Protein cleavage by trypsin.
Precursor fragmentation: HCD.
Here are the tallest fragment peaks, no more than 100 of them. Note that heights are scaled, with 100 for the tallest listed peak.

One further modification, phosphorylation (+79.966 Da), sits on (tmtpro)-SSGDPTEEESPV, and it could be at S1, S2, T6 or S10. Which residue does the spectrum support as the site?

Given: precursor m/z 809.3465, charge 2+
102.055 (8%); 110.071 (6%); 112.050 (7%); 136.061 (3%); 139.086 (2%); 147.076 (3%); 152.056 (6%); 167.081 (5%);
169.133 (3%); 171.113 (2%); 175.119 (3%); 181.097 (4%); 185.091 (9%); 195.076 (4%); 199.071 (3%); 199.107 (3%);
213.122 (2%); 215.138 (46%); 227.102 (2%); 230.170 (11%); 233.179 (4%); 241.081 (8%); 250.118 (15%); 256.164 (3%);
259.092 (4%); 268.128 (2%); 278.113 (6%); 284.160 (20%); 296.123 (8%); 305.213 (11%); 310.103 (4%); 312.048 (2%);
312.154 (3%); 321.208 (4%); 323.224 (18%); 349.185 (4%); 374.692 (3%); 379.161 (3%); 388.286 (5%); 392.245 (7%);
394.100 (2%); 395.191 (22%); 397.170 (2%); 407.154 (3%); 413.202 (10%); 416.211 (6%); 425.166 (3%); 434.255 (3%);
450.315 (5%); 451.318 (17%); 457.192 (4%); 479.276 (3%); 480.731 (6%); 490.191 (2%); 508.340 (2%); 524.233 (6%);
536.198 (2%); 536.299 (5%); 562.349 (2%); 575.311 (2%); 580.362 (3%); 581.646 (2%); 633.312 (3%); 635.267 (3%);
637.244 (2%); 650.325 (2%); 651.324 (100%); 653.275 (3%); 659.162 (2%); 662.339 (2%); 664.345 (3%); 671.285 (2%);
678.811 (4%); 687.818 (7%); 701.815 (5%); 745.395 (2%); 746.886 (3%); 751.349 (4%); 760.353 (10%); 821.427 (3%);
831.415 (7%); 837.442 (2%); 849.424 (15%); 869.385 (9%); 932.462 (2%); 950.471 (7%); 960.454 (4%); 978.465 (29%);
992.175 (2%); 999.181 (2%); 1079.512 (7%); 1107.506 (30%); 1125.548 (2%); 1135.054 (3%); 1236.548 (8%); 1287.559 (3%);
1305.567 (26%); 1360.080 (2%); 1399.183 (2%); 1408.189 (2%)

Compatible with b6 at 849.424, b7 at 978.465 and b8 at 1107.506: S10. Not compatible: T6. Modification at S10 explains b4 at 651.324, b7 at 978.465 and b8 at 1107.506; modification at S2 does not. Evidence: b4 at 651.324, b7 at 978.465 and b8 at 1107.506. Fits S10. Does not fit S1. The modification is placed on S10, which gives (tmtpro)-SSGDPTEEES(ph)PV.

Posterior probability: 99%
Labelled peaks:
  102.055 E immonium
  171.113 internal PT-CO
  181.097 internal PT-H2O
  199.107 internal PT
  215.138 y2
  241.081 internal EE-H2O
  259.092 internal EE
  284.160 y3-H3PO4
  305.213 cleaved tag
  392.245 b1
  394.100 internal ES(ph)P
  413.202 y4-H3PO4
  457.192 internal PTEE
  479.276 b2
  536.299 b3
  633.312 b4-H2O
  651.324 b4
  671.285 y6-H3PO4
  760.353 precursor-H3PO4++
  821.427 a6
  831.415 b6-H2O
  849.424 b6
  869.385 y8-H3PO4
  950.471 a7
  960.454 b7-H2O
  978.465 b7
  1079.512 a8
  1107.506 b8
  1236.548 b9
  1305.567 b10-H3PO4